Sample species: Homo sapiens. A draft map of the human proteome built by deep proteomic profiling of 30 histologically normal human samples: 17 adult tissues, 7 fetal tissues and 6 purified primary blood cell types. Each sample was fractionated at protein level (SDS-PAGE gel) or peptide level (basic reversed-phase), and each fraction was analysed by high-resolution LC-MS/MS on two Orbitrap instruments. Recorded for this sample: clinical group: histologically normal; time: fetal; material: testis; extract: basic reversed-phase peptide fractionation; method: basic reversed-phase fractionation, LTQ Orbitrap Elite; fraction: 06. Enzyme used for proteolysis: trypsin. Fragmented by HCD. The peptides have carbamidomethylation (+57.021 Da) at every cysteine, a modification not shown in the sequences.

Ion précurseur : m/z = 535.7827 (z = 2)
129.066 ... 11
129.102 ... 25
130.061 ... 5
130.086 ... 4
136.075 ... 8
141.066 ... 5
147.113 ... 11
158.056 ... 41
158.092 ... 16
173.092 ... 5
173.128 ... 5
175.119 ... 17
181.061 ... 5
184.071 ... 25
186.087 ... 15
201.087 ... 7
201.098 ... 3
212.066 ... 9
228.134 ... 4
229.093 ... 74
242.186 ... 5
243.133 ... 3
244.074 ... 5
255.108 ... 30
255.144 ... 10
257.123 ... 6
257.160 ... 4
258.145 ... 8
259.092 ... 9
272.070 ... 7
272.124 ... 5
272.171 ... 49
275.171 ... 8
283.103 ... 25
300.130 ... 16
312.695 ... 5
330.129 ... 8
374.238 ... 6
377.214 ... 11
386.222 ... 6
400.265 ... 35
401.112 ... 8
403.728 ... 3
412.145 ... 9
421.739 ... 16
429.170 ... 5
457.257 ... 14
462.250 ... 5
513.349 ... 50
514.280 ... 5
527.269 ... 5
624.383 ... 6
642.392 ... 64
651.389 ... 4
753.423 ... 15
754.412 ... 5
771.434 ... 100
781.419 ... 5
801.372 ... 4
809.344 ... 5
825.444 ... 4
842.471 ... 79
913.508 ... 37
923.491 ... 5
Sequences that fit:
1. [+43.0058]-NAAEELKPR [very strong, 99%]
Formula: C44H75N15O16 | Calculated mass: 1069.5516 Da | Precursor mass error: -0.7 ppm | Share of listed intensity explained: 76% | Backbone bonds with an ion: 8 of 8 | Residues the ladder does not order: none
Fragment assignments:
ion	m/z
a1	130.061
b1	158.056
y1-NH3	158.092
int AE-CO	173.092
y1	175.119
int AE	201.087
a2	201.098
b2-NH3	212.066
b2	229.093
int LK	242.186
int EL	243.133
y2-NH3	255.144
int EE	259.092
int AAE	272.124
y2	272.171
b3-NH3	283.103
b3	300.130
y5-H2O^2	312.695
int AEE	330.129
y6-H2O^2	377.214
y6^2	386.222
y3	400.265
b4-NH3	412.145
y7^2	421.739
b4	429.170
y8^2	457.257
y4	513.349
prec-NH3^2	527.269
y5-H2O	624.383
y5	642.392
y6-H2O	753.423
y6-NH3	754.412
y6	771.434
y7-NH3	825.444
y7	842.471
y8	913.508